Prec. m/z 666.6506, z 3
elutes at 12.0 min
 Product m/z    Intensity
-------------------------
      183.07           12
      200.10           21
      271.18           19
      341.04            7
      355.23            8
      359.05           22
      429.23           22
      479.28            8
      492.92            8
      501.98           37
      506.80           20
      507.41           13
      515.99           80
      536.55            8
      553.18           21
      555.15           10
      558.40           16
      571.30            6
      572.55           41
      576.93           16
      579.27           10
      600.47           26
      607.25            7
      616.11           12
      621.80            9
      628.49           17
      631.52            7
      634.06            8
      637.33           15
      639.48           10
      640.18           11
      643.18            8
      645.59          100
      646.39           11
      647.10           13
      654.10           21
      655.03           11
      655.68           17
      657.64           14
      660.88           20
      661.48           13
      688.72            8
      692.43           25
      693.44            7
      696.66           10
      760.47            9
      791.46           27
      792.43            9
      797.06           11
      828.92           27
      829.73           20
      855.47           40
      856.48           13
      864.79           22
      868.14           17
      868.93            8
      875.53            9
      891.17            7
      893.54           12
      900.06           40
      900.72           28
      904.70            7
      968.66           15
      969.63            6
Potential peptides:
  AQAAHQQASHLYGQM(ox)ANR, 0.99
Chemical formula: C82H128N30O27S; Precursor error: +0.7 ppm; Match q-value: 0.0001; Measured neutral mass: 1996.930 Da; Order not shown by the fragments: Q7-S9, G13-R18
Assignments: 692.43 is y6; 968.66 is y8; 696.66 is y12 2+; 760.47 is y13 2+; 828.92 is y14 2+; 864.79 is y15 2+; 576.93 is y15 3+; 900.06 is y16 2+; 643.18 is y17 3+; 200.10 is b2; 271.18 is b3; 479.28 is b5; 607.25 is b6; 893.54 is b9; 515.99 is b10 2+; 572.55 is b11 2+; 654.10 is b12 2+; 891.17 is y16-H2O 2+; 183.07 is b2-NH3; 553.18 is y9 2+ or y14 3+; 855.47 is y7 or b16 2+; 660.88 is parent-H2O 3+; 693.44 is y6 isotope; 969.63 is y8 isotope

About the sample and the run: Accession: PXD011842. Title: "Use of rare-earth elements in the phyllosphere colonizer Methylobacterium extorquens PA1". Sampled organism(s): Methylorubrum extorquens PA1. Proteins were proteolysed with trypsin. Mass spectrometer: Orbitrap Fusion. Fragmentation method: HCD. The fragment scans are low resolution (about ±0.5 m/z).